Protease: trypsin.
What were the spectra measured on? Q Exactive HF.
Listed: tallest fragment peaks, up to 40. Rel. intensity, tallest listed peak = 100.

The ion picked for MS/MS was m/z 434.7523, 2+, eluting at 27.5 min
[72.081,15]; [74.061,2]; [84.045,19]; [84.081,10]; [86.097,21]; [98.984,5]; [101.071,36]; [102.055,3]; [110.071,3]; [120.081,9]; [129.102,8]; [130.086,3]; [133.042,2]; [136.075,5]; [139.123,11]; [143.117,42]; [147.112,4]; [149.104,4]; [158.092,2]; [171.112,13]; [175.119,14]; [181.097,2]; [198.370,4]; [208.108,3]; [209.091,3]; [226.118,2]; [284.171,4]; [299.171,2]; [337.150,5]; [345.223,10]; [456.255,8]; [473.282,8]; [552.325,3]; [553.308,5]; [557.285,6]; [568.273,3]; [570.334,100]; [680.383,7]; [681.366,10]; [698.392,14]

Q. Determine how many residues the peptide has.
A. Its length is 8 residues.

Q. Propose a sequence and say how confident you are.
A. GIQPQGIR 0.99

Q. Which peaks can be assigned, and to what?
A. 84.045 = imm Q-NH3 | 86.097 = imm L/I | 101.071 = imm Q | 143.117 = a2 | 158.092 = y1-NH3 | 171.112 = b2 | 175.119 = y1 | 226.118 = internal QP | 299.171 = b3 | 345.223 = y3 | 456.255 = y4-NH3 | 473.282 = y4 | 553.308 = y5-NH3 | 570.334 = y5 | 681.366 = y6-NH3 | 698.392 = y6

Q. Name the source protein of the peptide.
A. Filamin (A0A5K4E8T7), residues 647 to 654 (shared; other genes: 4).

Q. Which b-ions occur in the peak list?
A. b2 and b3.

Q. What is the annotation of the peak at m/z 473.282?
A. Ion: y4. m/z: 473.282. Corresponds to the last 4 residues (QGIR), charge 1+.